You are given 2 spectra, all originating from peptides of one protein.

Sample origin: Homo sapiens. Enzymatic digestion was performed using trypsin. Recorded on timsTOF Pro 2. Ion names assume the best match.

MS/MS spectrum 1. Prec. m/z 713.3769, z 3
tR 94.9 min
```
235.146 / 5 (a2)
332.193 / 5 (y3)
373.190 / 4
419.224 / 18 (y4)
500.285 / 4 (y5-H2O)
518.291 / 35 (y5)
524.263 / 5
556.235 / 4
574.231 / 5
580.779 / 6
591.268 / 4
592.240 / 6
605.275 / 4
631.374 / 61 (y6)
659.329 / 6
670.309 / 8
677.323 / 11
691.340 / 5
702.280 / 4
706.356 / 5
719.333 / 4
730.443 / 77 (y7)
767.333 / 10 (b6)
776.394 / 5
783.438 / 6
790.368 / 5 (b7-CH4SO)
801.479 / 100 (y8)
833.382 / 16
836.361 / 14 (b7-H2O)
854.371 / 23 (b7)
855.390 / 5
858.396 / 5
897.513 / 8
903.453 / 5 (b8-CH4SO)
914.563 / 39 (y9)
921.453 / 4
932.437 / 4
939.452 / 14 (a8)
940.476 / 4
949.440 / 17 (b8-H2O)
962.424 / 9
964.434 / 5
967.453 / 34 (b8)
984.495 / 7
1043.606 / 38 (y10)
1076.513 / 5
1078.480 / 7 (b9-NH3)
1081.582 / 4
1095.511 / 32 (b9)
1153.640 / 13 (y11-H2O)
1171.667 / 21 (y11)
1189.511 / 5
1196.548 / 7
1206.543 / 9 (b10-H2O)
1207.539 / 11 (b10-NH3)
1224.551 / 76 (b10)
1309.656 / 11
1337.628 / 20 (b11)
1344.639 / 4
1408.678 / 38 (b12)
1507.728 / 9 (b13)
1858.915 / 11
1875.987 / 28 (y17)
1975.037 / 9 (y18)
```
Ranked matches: {"YVNKDM(+15.99)SIQELAVLVSGQK": "very strong"}

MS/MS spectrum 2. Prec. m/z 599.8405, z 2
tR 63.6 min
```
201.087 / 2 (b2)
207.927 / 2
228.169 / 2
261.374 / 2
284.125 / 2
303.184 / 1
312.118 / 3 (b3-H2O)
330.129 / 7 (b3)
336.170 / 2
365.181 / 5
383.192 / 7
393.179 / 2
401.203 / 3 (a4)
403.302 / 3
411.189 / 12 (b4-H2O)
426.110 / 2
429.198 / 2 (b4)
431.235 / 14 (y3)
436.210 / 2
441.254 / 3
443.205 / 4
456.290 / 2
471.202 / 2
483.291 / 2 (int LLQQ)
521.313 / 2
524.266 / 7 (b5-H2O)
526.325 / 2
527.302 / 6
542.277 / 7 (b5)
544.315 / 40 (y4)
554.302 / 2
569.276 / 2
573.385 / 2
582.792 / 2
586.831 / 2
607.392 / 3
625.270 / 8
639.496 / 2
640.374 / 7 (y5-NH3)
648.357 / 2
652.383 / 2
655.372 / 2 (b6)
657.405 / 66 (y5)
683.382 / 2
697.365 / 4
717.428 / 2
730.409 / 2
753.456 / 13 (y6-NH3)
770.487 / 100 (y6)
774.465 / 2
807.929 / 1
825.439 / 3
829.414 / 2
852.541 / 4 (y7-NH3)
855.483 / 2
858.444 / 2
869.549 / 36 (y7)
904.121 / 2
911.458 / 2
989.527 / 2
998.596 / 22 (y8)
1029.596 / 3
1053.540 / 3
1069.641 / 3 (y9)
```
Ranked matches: {"EAEVLLLQQR": "very strong"}

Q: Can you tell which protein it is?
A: Periplakin (PPL, O60437).